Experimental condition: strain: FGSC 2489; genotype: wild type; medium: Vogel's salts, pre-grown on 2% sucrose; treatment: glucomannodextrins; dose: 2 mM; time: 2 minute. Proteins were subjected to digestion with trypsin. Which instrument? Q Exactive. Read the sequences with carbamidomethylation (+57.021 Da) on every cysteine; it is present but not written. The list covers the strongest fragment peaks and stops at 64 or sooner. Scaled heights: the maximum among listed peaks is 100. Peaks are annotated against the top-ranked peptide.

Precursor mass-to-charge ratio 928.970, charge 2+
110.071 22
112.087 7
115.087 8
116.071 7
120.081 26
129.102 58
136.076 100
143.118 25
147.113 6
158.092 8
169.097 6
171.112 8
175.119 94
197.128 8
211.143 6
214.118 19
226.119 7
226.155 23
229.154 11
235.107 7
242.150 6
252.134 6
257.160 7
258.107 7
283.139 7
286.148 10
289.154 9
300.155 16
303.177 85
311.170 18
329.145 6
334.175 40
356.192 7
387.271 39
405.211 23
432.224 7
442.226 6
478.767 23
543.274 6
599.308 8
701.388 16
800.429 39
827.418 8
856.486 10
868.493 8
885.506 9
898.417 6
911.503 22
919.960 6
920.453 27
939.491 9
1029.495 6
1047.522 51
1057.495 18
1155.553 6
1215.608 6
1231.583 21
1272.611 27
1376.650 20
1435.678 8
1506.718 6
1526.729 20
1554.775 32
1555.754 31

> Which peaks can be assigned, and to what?
  112.087 R-NH3 immonium
  120.081 F immonium
  136.076 Y immonium
  143.118 a2
  158.092 y1-NH3
  171.112 b2
  175.119 y1
  235.107 int(YA)
  258.107 int(Q(+0.98)Q)
  286.148 y2-NH3
  303.177 y2
  334.175 b3
  405.211 b4
  432.224 y3
  442.226 int(AIQ(+0.98)Q)
  478.767 y8++
  599.308 y5-NH3
  800.429 y7
  919.960 prec-H2O++
  920.453 prec-NH3++
  939.491 y8-NH3
  1057.495 b9
  1215.608 y10-NH3
  1272.611 y11-NH3
  1435.678 y12-NH3
  1506.718 y13-NH3
  1554.775 b14

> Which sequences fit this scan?
GIYAYGFERPSAIQ(+0.98)QR, near certain, 99%

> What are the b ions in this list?
b2, b3, b4, b9 and b14.